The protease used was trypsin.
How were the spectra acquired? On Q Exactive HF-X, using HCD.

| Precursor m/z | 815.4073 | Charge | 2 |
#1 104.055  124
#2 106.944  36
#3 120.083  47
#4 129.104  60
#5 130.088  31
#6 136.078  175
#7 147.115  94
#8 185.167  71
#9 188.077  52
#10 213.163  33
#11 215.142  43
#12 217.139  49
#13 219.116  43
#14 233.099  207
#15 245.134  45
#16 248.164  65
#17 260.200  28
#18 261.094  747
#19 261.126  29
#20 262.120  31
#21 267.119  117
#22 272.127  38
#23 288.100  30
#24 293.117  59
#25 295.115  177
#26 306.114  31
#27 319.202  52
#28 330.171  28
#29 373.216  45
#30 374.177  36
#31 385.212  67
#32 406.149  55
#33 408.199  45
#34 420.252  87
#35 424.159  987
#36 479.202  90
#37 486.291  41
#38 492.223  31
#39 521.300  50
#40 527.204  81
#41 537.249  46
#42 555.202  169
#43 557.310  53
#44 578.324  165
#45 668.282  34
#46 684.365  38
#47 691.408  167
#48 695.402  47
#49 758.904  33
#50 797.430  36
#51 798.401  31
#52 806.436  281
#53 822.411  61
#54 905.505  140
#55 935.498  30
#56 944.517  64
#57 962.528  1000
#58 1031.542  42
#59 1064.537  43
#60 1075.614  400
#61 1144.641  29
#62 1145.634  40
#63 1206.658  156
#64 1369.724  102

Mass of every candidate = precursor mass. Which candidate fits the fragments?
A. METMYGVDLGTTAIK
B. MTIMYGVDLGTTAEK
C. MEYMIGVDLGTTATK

C = MEYMIGVDLGTTATK. b and y ions matched to peaks: 4 for A, 2 for B and 17 for C.

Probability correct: 0.99
Annotation:
y1 +K	147.115
y2 +T	248.164
y3 +A	319.202
y4 +T	420.252
y5 +T	521.300
y6 +G	578.324
y7 +L	691.408
y8 +D	806.436
y9 +V	905.505
y10 +G	962.528
y11 +I	1075.614
y12 +M	1206.658
y13 +Y	1369.724
b2 +ME	261.094
b3 +Y	424.159
b4 +M	555.202
b5 +I	668.282
y1-H2O	129.104
y1-NH3	130.088
y10-H2O	944.517
b3-H2O	406.149
a2	233.099
a4	527.204
internal MI-CO	217.139
internal MI	245.134
internal YM-CO	267.119
internal GVD	272.127
internal EY	293.117
internal YM	295.115
internal LGTT	373.216
internal IGVD	385.212
internal YMI	408.199
internal EYMI	537.249
imm(M)	104.055
imm(Y)	136.078